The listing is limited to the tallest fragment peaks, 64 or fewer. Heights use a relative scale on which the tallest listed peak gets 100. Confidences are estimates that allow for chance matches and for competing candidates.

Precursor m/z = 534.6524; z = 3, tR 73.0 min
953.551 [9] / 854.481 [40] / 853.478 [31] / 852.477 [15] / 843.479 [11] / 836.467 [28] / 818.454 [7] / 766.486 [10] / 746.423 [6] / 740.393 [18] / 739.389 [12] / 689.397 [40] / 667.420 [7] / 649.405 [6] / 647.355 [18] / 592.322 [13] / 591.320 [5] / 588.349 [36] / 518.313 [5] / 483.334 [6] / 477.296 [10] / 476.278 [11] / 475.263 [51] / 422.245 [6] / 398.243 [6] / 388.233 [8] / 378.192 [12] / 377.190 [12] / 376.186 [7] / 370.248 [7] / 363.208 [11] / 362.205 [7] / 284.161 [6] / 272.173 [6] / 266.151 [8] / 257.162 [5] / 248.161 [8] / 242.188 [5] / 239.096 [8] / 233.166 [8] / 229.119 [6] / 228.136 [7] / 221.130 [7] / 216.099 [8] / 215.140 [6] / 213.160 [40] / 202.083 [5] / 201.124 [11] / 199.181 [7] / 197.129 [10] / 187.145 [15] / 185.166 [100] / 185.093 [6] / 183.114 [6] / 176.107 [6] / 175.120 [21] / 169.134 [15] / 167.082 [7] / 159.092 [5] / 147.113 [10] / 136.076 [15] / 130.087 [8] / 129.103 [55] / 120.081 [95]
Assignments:
imm(F): 120.081
y1: 175.120
b5-H2O++: 233.166
b2: 242.188
y2-NH3: 257.162
int. PSV-H2O: 266.151
int. PSV: 284.161
b4: 370.248
y3: 388.233
y4: 475.263
b5: 483.334
y5: 588.349
b7-H2O: 649.405
b7: 667.420
y6: 689.397
b8: 766.486
y7-H2O: 818.454
y7: 836.467
Potential peptides: {"LKAGLPSVFTISNVR": "99%"}
Modified residues: none | Molecular formula: C73H124N20O20 | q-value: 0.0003 | From protein: Exported protein (KsCSTR_27380, Q1Q0L0) | Residues: 33-47 | Residues whose order the peaks leave open: L1-K2, A3-G4, P6-S7, N13-V14

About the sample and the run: Species listed for the study: Candidatus Kuenenia stuttgartensis and Candidatus Brocadia sapporoensis. Experimental condition: material: enrichment culture biomass. Proteolytic enzyme: trypsin. Instrument: Q Exactive, HCD.